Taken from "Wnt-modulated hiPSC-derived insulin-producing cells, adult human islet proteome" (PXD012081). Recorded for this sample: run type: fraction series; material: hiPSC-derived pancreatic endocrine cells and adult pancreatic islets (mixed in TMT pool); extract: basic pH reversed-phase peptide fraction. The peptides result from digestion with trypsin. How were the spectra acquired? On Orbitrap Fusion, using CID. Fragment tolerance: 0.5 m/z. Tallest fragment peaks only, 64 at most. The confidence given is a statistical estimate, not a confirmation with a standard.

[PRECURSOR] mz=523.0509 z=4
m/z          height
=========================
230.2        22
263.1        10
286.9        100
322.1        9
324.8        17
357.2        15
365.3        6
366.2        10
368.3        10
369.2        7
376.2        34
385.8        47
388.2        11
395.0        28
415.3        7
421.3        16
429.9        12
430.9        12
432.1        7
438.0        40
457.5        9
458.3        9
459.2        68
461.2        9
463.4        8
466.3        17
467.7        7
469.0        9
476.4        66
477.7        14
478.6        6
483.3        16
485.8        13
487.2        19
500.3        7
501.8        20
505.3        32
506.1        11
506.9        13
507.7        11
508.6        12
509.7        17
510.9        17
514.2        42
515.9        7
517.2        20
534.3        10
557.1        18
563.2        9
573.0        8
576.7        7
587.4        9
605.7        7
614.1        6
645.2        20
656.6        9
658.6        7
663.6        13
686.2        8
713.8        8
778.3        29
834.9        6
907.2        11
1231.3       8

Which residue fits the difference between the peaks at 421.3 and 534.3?
The gap comes to 113.0. The residue that fits is leucine or isoleucine (L/I), residue mass 113.1.

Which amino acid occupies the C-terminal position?
Arginine (R)

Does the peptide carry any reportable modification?
Yes, record a TMT 6/10/11-plex tag on the N-terminus and a TMT 6/10/11-plex tag on K2.

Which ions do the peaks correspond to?
ion	m/z
y2+	322.1
y3+	421.3
b3++	429.9
b7+++	438.0
b8+++	476.4
y4+	534.3
b10+++	557.1
b7++	656.6
y5+	663.6
b8++	713.8
y6+	778.3
b10++	834.9

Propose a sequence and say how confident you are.
(+229.16)-RK(+229.16)DNPIEDELVFR, confident, 99%

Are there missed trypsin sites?
n = 2; after R1 and K2.

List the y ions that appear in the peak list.
y2, y3, y4, y5 and y6.

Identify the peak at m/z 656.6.
m/z: 656.6 | Ion: b7++ | Description: the first 7 residues (RKDNPIE), charge 2+

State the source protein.
Tripartite motif-containing protein 3 (TRIM3, O75382), residues 463 to 475.